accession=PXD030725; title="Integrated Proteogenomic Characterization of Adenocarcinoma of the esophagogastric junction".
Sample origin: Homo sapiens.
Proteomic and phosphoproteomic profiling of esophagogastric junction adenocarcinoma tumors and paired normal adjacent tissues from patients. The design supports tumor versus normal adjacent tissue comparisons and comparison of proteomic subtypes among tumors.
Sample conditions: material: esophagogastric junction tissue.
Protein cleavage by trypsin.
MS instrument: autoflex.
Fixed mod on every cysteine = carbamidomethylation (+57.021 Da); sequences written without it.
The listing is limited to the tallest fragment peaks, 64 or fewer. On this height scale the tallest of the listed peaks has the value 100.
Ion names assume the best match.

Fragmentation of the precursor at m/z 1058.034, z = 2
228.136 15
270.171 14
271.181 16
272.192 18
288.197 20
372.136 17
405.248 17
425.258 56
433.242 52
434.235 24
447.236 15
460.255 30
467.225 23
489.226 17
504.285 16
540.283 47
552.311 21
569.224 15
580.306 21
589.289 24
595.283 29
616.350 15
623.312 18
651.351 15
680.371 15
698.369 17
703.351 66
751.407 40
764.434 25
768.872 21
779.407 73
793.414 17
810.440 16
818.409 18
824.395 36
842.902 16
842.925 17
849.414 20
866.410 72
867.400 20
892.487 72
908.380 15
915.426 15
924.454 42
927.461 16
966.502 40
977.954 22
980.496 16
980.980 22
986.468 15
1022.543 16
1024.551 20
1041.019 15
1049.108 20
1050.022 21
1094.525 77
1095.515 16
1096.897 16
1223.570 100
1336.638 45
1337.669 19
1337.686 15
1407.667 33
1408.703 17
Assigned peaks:
y2 +LR: 288.197
y3 +H: 425.258
y4 +D: 540.283
y5 +Y: 703.351
y6 +Y: 866.410
y8 +EV: 1094.525
y9 +E: 1223.570
y10 +I: 1336.638
y11 +A: 1407.667
b4: 433.242
b5 +F: 580.306
b7 +QA: 779.407
b8 +I: 892.487
y2-NH3: 271.181
a4: 405.248
a5: 552.311
a7: 751.407
int FQAI: 460.255
Potential peptides:
- GVIYFQAIEEVYYDHLR, confident
Mods: none | Chemical formula: C100H143N23O28 | Intensity explained: 49% | Bonds covered: 11 of 16 | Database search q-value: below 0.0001 | Order not fixed by the main ion series: G1-Y4, E10-V11, L16-R17